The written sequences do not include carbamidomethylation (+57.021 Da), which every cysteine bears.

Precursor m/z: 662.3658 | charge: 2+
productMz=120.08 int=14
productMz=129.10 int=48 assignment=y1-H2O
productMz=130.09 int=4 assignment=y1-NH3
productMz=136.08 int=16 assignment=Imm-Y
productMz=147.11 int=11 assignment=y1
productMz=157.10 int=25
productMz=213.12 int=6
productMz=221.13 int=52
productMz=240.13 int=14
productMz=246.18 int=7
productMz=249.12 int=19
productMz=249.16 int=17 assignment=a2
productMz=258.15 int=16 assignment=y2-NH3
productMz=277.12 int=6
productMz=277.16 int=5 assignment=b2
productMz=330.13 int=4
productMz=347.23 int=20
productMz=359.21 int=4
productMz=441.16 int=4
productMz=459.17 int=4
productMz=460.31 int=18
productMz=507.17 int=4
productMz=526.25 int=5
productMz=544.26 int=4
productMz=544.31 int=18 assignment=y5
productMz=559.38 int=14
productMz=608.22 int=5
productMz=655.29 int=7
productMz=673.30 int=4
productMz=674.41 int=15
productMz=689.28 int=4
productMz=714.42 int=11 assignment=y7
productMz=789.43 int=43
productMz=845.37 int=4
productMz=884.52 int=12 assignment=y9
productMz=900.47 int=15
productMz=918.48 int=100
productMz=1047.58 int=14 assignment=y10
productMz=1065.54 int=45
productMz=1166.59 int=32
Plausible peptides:
#1 YIYGIGLPTAQK	moderate
Observed mass: 1322.717 Da

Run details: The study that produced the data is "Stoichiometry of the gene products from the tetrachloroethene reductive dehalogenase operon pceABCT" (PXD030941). The digest was prepared with trypsin. The experiment used Orbitrap Exploris 480 as its mass spectrometer.